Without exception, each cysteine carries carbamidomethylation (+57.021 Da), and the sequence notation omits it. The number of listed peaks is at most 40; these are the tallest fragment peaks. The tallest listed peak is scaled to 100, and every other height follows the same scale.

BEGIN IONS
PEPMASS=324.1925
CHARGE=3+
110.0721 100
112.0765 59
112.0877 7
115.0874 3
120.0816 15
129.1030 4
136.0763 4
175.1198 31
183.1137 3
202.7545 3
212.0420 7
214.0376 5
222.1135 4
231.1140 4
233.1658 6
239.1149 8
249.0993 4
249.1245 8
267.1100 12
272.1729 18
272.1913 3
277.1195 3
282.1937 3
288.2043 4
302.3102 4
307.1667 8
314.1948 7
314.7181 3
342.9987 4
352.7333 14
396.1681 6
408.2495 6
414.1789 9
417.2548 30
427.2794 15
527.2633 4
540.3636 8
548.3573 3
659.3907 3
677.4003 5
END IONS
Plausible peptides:
1) HEFLLRR (99%)
Calculated monoisotopic mass: 969.5508 Da
Bonds covered: 5 of 6
Observed mass: 969.556 Da
Annotation:
H immonium 110.07
y1 175.12
y6++ 417.25
F immonium 120.08
y3-NH3 427.28
y5++ 352.73
b2 267.11
b3 414.18
a2 239.11
internal-EF-CO 249.12
y4-NH3 540.36
y2-NH3 314.19
R-NH3 immonium 112.09
y6-H2O++ 408.25
b3-H2O 396.17
b2-H2O 249.10
b4 527.26
internal-EF 277.12

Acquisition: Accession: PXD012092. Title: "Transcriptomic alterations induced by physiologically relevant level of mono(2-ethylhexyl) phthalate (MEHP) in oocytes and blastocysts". The sample was obtained from Bos taurus. Sample conditions: material: in vitro matured oocytes (pool of 200). Peptides were generated by digestion with trypsin. Mass spectrometer used: Q Exactive.